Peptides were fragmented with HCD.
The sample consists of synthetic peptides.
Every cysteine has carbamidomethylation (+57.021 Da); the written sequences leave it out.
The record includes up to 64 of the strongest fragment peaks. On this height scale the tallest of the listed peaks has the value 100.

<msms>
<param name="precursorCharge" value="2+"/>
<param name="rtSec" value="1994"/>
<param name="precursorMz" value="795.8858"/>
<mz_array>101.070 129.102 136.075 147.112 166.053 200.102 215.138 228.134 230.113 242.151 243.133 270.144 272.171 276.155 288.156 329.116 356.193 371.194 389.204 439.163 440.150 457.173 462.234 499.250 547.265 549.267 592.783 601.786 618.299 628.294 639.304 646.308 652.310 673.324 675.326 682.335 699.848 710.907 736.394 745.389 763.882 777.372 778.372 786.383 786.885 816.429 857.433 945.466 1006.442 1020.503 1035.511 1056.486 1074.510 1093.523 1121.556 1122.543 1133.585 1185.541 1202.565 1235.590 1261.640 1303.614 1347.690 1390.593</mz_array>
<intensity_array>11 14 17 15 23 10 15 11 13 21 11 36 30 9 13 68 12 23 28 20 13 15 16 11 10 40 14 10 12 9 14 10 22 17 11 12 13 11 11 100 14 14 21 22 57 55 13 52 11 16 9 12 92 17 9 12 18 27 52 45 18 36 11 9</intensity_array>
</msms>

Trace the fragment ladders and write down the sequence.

Charge 2+ and m/z 795.8858 put the neutral mass of the precursor at 1589.757 Da.

y ions in order from the C-terminus, measured from water plus a proton (19.018):
y1 147.112: +128.094 = K
y2 276.155: +129.043 = E
y3 462.234: +186.079 = W
y4 549.267: +87.033 = S
y6 745.389: +196.122 = tentatively P + V, order unknown
y7 816.429: +71.040 = A
y8 945.466: +129.037 = E
y9 1074.510: +129.044 = E
y10 1202.565: +128.055 = Q
y11 1303.614: +101.049 = T
Delta (MH+ - last y): 287.15 = tentatively M + R, order unknown

b ions, from the N-terminus, starting at a proton (1.007):
b(n) 288.156: +287.149 = tentatively M + R, order unknown
b(n) 389.204: +101.048 = T
b(n) 646.308: +257.104 = tentatively A + W, or E + Q, order unknown

From these steps alone: {287.149}TQEEA{196.122}SWEK.

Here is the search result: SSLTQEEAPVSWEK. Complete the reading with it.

- SSL: calculated 287.148, observed 287.149
- PV: calculated 196.121, observed 196.122
Whole peptide: calculated 1589.757 Da, measured 1589.757.

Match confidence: confident, 99%
Explained peaks:
147.112 → y1 +K
276.155 → y2 +E
462.234 → y3 +W
549.267 → y4 +S
745.389 → y6 +PV
816.429 → y7 +A
945.466 → y8 +E
1074.510 → y9 +E
1202.565 → y10 +Q
601.786 → y10^2+
1303.614 → y11 +T
652.310 → y11^2+
288.156 → b3 +SSL
389.204 → b4 +T
646.308 → b6 +QE
129.102 → y1-18
1056.486 → y9-18
1185.541 → y10-17
592.783 → y10-18^2+
699.848 → y12-18^2+
270.144 → b3-18
371.194 → b4-18
499.250 → b5-18
628.294 → b6-18
786.885 → prec-18^2+
215.138 → int. LT
230.113 → int. TQ
101.070 → immonium Q